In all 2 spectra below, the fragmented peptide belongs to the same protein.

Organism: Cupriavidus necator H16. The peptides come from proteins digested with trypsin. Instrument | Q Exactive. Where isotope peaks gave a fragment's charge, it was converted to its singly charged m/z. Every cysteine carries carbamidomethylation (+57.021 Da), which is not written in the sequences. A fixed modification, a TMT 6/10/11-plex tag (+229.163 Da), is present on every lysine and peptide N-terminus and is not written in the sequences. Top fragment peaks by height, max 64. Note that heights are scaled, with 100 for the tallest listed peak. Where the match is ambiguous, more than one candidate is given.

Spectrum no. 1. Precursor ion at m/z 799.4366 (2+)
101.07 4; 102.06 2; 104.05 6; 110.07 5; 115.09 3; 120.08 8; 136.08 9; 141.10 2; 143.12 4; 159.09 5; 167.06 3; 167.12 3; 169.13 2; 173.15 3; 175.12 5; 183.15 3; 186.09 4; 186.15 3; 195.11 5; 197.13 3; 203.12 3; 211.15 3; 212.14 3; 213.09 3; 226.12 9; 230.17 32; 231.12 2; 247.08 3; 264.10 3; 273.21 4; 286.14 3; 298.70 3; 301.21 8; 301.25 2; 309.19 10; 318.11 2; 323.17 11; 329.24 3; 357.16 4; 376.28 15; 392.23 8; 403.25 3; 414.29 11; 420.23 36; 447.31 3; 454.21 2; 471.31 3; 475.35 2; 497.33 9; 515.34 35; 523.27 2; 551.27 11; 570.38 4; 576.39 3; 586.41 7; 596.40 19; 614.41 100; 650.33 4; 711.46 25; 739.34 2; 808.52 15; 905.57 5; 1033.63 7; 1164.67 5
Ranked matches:
1. AITVPPPQMVANM: confident, 99%
Matched peaks:
imm(Q): 101.07
imm(M): 104.05
int(PP-28): 167.12
int(VP-28): 169.13
int(AN): 186.09
int(PP): 195.11
int(VP): 197.13
int(MV-28): 203.12
int(PQ): 226.12
tag ion: 230.17
int(MV): 231.12
y2-17: 247.08
y2: 264.10
a1: 273.21
b1: 301.21
y3-17: 318.11
int(PPQ): 323.17
int(PQM): 357.16
b2: 414.29
int(PPPQ): 420.23
int(PPQM): 454.21
b3-18: 497.33
b3: 515.34
int(PPPQM): 551.27
a4: 586.41
b4-18: 596.40
b4: 614.41
int(PPPQMV): 650.33
b5: 711.46
b6: 808.52
b7: 905.57
b8: 1033.63
b9: 1164.67

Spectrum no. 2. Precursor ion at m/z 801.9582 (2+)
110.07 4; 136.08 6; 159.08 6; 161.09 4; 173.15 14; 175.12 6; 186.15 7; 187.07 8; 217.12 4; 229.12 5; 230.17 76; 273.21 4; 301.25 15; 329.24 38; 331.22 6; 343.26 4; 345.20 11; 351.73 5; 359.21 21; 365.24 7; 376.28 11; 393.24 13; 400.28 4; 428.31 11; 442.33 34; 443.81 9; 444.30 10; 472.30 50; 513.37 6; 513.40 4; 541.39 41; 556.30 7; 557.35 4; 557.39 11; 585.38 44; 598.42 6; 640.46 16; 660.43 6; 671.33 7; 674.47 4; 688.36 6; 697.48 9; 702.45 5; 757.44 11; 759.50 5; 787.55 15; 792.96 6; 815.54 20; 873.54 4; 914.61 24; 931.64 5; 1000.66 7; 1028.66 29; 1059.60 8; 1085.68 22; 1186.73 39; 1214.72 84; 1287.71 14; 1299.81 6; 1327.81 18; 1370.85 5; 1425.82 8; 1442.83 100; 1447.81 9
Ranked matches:
1. DKLVNGELDAA: confident, 99%
Matched peaks:
y2: 161.09
tag ion: 230.17
b1: 345.20
a2: 674.47
b2: 702.45
b10^2: 757.44
a3: 787.55
parent-18^2: 792.96
b3: 815.54
b4: 914.61
a5: 1000.66
b5: 1028.66
b6: 1085.68
a7: 1186.73
b7: 1214.72
a8: 1299.81
b8: 1327.81
b9-17: 1425.82
b9: 1442.83

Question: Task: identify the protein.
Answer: ABC-type transporter, periplasmic component: NitT family (H16_A0359, Q0KER1).

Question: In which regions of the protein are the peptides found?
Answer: DKLVNGELDAA (110-120), AITVPPPQMVANM (214-226).

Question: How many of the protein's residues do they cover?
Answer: The peptides cover 24 of the 436 residues, i.e. 6%.